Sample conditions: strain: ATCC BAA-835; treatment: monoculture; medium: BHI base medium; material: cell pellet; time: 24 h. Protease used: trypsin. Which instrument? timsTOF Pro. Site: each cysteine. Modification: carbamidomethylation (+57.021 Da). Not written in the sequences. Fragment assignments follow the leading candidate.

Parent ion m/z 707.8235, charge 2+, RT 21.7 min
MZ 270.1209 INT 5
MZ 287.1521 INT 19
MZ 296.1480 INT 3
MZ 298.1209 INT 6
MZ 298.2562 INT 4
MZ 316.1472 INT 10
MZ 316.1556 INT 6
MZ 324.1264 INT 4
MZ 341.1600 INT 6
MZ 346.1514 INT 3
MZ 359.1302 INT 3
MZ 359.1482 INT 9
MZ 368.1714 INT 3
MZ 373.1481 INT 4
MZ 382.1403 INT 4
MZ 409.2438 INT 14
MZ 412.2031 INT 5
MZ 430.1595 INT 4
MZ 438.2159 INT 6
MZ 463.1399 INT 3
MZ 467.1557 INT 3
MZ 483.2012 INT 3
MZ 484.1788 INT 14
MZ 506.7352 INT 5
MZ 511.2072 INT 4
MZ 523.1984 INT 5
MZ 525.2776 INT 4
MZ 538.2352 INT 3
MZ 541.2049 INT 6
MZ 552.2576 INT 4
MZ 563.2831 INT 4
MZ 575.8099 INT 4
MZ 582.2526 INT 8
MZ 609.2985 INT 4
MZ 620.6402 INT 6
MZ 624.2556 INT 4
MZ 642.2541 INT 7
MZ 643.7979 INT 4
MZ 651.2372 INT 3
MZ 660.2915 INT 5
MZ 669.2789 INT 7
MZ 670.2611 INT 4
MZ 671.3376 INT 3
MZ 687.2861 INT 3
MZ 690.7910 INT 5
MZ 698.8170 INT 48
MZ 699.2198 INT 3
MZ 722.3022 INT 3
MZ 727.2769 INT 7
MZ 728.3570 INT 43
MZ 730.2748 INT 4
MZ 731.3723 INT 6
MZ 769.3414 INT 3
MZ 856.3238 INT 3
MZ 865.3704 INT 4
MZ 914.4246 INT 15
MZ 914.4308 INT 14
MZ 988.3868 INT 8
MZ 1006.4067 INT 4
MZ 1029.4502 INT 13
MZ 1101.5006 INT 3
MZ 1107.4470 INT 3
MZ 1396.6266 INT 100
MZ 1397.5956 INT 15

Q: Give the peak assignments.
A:
- parent-H2O++, 698.8170
- y6, 728.3570
- a2, 287.1521
- y3, 409.2438
- b4-NH3, 484.1788
- y7, 914.4308
- y8, 1029.4502
- b8-H2O, 988.3868
- b6-NH3, 727.2769
- b5-H2O, 669.2789
- b2-NH3, 298.1209
- internal WAD, 373.1481
- b8, 1006.4067
- y10++, 643.7979
- b5-NH3, 670.2611
- b3-H2O, 368.1714
- b4-H2O, 483.2012
- y5, 671.3376
- b5, 687.2861

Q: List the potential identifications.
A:
- QWADWGFDYVK: 0.99

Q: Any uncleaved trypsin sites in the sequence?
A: The peptide contains none.

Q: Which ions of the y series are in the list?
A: y3, y5, y6, y7, y8 and y10.

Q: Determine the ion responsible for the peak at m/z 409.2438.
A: m/z 409.2438 is assigned as y3, that is, the last 3 residues (YVK), charge 1+.